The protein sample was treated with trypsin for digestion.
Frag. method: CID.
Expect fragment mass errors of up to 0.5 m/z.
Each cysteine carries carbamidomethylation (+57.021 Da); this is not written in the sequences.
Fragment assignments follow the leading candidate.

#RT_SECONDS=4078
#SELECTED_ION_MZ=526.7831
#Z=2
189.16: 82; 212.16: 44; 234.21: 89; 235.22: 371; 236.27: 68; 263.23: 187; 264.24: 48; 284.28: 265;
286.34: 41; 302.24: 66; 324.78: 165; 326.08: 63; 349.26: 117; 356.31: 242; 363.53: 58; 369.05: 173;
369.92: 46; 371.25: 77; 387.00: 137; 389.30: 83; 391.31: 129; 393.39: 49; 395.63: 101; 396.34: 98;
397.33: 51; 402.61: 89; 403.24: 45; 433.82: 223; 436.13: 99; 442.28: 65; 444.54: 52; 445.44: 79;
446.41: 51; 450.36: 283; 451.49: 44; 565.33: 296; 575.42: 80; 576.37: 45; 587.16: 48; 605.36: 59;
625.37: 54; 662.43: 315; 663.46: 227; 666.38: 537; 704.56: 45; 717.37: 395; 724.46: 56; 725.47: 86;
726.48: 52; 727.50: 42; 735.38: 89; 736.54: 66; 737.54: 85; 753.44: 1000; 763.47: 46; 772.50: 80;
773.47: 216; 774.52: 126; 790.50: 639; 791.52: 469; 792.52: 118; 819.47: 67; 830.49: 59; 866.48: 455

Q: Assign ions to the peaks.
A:
234.21 y2
349.26 y3
575.42 y5
662.43 y6
790.50 y7
263.23 b2
391.31 b3
704.56 b6
819.47 b7
772.50 y7-H2O
773.47 y7-NH3
235.22 a2
774.52 y7-NH3 isotope

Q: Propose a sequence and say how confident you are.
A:
- YVQSLIDSK (almost certain)

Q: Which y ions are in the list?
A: y2, y3, y5, y6 and y7.